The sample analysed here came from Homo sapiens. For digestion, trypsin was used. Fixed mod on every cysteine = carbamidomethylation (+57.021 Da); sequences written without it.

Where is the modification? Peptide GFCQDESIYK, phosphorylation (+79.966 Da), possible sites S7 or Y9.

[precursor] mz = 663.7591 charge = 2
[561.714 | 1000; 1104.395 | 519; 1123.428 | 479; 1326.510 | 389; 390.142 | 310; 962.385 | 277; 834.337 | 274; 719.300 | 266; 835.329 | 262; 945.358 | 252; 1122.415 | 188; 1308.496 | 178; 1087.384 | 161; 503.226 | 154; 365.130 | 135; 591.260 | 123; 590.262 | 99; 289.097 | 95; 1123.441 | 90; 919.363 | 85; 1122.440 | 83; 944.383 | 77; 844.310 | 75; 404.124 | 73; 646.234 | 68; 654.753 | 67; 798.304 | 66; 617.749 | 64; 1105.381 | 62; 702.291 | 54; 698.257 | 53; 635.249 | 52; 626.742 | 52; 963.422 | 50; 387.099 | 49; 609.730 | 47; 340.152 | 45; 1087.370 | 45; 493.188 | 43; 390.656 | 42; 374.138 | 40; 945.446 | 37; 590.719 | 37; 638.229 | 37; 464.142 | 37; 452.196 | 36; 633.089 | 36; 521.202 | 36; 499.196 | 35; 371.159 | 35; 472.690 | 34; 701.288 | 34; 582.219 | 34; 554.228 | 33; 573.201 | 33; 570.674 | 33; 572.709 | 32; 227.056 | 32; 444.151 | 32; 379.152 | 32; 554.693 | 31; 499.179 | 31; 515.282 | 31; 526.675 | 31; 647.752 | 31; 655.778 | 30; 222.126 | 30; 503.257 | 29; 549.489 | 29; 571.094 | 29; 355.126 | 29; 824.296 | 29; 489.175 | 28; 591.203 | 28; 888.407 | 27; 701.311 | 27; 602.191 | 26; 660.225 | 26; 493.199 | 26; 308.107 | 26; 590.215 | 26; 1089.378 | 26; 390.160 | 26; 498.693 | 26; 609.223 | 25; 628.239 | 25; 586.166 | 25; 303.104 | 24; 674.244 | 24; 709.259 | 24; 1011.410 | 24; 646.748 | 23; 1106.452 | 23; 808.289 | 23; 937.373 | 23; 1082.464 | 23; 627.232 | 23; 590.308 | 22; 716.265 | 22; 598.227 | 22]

With the modification at Y9, the peptide reads GFCQDESIY(+79.97)K. Y9, not S7, is consistent with y2 at 390.142, y3 at 503.226 and b7 at 824.296.

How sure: 0.99
Peak annotations: 390.142 -> y2 +Y(+79.97)K; 503.226 -> y3 +I; 590.262 -> y4 +S; 719.300 -> y5 +E; 834.337 -> y6 +D; 962.385 -> y7 +Q; 1122.415 -> y8 +C; 561.714 -> y8(2+); 635.249 -> y9(2+) +F; 365.130 -> b3 +GFC; 493.188 -> b4 +Q; 824.296 -> b7 +DES; 937.373 -> b8 +I; 701.288 -> y5-18; 944.383 -> y7-18; 945.358 -> y7-17; 472.690 -> y7-18(2+); 1104.395 -> y8-18; 1105.381 -> y8-17; 626.742 -> y9-17(2+); 919.363 -> b8-18; 654.753 -> p-18(2+); 1326.510 -> p; 289.097 -> CQ internal; 308.107 -> FC internal; 404.124 -> CQD internal; 444.151 -> SIY(+79.97) internal; 573.201 -> ESIY(+79.97) internal